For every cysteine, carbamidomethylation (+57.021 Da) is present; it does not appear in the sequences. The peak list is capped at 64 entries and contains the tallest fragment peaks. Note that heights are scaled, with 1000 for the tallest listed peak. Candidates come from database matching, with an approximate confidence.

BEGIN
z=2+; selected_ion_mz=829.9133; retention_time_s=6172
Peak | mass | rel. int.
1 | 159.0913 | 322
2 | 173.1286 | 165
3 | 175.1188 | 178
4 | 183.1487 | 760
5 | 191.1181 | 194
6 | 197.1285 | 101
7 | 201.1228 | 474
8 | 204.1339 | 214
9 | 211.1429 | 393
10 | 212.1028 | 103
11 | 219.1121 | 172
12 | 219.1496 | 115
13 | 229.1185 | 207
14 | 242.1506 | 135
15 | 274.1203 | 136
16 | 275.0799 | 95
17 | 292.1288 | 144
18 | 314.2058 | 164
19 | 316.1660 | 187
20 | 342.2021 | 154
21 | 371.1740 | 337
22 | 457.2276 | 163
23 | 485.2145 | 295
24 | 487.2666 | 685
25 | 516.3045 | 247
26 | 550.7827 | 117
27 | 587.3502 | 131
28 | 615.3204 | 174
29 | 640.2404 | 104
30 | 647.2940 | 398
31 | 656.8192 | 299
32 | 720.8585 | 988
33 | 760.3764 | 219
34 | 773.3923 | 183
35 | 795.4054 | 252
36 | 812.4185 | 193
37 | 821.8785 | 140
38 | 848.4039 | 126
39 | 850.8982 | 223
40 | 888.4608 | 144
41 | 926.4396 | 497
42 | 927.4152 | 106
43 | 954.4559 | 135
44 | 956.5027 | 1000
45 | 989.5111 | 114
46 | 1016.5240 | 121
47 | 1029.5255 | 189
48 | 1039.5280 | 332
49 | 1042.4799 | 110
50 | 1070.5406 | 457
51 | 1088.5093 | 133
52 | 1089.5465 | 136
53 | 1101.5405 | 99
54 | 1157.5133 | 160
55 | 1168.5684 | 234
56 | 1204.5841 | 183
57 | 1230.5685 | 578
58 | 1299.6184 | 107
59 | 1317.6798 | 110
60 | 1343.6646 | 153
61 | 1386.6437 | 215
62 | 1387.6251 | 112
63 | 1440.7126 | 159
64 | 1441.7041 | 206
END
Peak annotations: y2 at 204.13, y4 at 487.27, y5 at 647.29, y6 at 760.38, y8 at 956.50, y9 at 1070.54, y10 at 1230.57, y11 at 1343.66, y12 at 1440.71, y12^2 at 720.86, b2 at 219.11, b3 at 316.17, a2 at 191.12, int PIC at 371.17, int PICN at 485.21, immonium W at 159.09, y12+i at 1441.70
Candidate sequences:
#1 FAPICNPVLCPWGK, 99%
Mods: only the fixed ones
Chemical formula: C77H115N19O18S2
Theoretical neutral mass: 1657.8109 Da
Matched intensity: 42%
Bond coverage: 9 of 13
Peptide ends: one end was not made by the enzyme

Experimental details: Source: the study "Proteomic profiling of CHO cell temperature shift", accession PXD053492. The sample material stems from Cricetulus griseus. Enzyme used for proteolysis: trypsin. MS2 spectra: HCD, acquired on Orbitrap Eclipse.